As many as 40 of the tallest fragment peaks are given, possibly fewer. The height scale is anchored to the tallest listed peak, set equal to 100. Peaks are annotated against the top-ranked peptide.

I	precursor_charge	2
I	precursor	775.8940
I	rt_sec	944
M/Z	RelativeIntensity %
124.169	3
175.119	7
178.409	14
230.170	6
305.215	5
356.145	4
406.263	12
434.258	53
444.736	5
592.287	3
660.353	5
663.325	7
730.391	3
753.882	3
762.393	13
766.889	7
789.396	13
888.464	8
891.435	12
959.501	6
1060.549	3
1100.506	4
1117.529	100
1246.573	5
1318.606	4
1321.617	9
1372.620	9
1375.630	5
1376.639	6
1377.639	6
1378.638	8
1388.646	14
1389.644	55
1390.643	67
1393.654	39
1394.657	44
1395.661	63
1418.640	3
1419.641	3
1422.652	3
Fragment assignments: 175.119 (y1+), 305.215 (intact tag), 356.145 (int PEE), 406.263 (a1+), 434.258 (b1+), 592.287 (y5+), 660.353 (b3+), 663.325 (y6+), 762.393 (y7+), 766.889 (precursor-H2O++), 789.396 (b4+), 888.464 (b5+), 891.435 (y8+), 959.501 (b6+), 1060.549 (b7+), 1100.506 (y10-NH3+), 1117.529 (y10+)
Call: (tmtpro)-EPEEVATC(cam)VGR (0.99)
Calculated mass: 1549.7731 Da | Explained intensity: 41% | Species: Homo sapiens | Measured neutral mass: 1549.773 Da | Order not fixed by the main ion series: P2-E3, C8-G10

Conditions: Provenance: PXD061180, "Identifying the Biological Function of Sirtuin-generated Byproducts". Taxon: Homo sapiens. Recorded for this sample: strain: HCT116; material: cell lysate; extract: soluble fraction after 48-58 °C heat gradient; multiplexed treatments: water control, O-acetyl-ADP-ribose, ADP-ribose, nicotinamide, NAD, AMP (1 mM each). Protease for the digest: trypsin. The measurements used Orbitrap Fusion Lumos as the mass spectrometer and HCD for fragmentation.